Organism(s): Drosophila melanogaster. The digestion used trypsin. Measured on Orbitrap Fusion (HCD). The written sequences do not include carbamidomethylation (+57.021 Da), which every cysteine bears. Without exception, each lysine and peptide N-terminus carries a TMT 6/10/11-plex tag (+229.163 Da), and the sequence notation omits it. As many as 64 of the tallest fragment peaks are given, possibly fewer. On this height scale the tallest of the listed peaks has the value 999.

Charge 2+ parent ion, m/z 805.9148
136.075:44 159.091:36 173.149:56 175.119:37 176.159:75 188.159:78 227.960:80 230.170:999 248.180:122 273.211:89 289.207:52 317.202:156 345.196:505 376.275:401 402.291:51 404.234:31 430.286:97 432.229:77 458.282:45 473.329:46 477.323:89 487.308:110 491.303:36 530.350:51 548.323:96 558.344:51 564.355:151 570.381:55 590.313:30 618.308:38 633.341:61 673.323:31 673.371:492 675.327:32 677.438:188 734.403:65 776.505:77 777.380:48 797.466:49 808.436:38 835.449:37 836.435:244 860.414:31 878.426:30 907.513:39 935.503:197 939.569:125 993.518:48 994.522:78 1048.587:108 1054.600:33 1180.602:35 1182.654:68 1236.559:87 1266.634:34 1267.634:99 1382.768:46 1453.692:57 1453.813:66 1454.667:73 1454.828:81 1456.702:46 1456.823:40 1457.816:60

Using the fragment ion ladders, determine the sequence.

The precursor at m/z 805.9148 with charge 2+ has a neutral mass of 1609.815 Da.

Reading from the C-terminal end, the y series starts at water plus a proton (19.018):
y1 376.275: +357.257 = K(+229.16)
y2 491.303: +115.028 = D
y3 548.323: +57.020 = G
y4 734.403: +186.080 = W
y5 835.449: +101.046 = T
y7 993.518: +158.069 = a mass that would fit A + S, or G + T
y9 1266.634: +273.116 = a mass that would fit C(+57.02) + L/I, or S + W
Step from the last y ion to MH+: 344.19 = tentatively D, after taking off the terminal +229.16

From a start of one proton (1.007), the b ions read from the N-terminal end:
b1 345.196: +344.189 = tentatively D, after taking off the terminal +229.16
b2 432.229: +87.033 = S
b3 618.308: +186.079 = W
b4 675.327: +57.019 = G

Joining the ladders at b 675.327 and y 835.449: 101.05 = T

The steps fix [344.189 Da]SWGTTWGDK, where a mass stands for residues that they leave open.

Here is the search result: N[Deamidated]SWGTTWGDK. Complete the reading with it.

[TMT6plex]-N[Deamidated] accounts for the 344.189 gap (calc. 344.190).
The peptide's calculated mass is 1609.814 Da.

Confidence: high, 99%
Peak annotations: [(376.275, "y1"), (491.303, "y2"), (548.323, "y3"), (734.403, "y4"), (835.449, "y5"), (993.518, "y7"), (1266.634, "y9"), (345.196, "b1"), (432.229, "b2"), (618.308, "b3"), (675.327, "b4"), (317.202, "a1"), (404.234, "a2"), (159.091, "imm(W)"), (230.170, "cleaved tag")]